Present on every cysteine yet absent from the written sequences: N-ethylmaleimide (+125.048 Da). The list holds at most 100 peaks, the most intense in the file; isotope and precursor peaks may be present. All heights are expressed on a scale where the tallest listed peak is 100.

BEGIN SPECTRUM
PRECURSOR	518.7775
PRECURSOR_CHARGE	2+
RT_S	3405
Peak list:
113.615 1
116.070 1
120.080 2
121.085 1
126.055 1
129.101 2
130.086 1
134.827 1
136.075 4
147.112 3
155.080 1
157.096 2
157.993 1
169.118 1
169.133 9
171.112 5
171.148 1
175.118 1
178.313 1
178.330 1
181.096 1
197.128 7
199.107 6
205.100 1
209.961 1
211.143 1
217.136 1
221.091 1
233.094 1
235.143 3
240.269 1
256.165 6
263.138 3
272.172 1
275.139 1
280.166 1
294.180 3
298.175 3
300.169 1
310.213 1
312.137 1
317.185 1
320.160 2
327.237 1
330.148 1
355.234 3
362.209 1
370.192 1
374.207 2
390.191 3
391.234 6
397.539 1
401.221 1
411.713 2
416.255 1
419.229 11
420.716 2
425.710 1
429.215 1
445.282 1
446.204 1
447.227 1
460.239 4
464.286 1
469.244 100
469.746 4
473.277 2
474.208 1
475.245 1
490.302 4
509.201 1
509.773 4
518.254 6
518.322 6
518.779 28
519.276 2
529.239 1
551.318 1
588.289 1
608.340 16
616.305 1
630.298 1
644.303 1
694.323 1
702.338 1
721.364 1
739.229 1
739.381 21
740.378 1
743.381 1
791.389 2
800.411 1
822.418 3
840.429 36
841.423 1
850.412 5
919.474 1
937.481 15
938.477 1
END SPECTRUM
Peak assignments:
147.112 y1+ +K
294.180 y2+ +F
464.286 y4+ +GL
551.318 y5+ +S
608.340 y6+ +G
739.381 y7+ +M
370.192 y7++
840.429 y8+ +T
420.716 y8++
937.481 y9+ +P
469.244 y9++
197.128 b2+ +VP
298.175 b3+ +T
429.215 b4+ +M
630.298 b7+ +GSG
743.381 b8+ +L
129.101 y1-H2O+
130.086 y1-NH3+
721.364 y7-H2O+
822.418 y8-H2O+
411.713 y8-H2O++
919.474 y9-H2O+
460.239 y9-H2O++
280.166 b3-H2O+
169.133 a2+
401.221 a4+
509.773 precursor-H2O++
518.779 precursor++
171.112 GL internal
181.096 PT-H2O internal
199.107 PT internal
205.100 TM-CO internal
233.094 TM internal
312.137 PTM-H2O internal
330.148 PTM internal
120.080 imm F
121.085 imm F isotope
469.746 y9++ isotope
519.276 precursor++ isotope
740.378 y7+ isotope
938.477 y9+ isotope
Top candidate: VPTMGSGLFK [very high]
Modifications: none; Chemical formula: C47H77N11O13S; Monoisotopic mass: 1035.5423 Da; Precursor mass error: -1.8 ppm; Intensity explained: 75%; Bonds covered: 9 of 9; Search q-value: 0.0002; Measured neutral mass: 1035.540 Da

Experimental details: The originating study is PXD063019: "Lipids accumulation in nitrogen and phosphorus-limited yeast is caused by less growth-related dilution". Species listed for the study: Yarrowia lipolytica and Rhodotorula toruloides. Sample conditions: strain: IFO0880; material: cells; method: label-free data-dependent acquisition, Orbitrap Fusion Lumos. Digestion protease: trypsin. MS2 fragmentation method: HCD.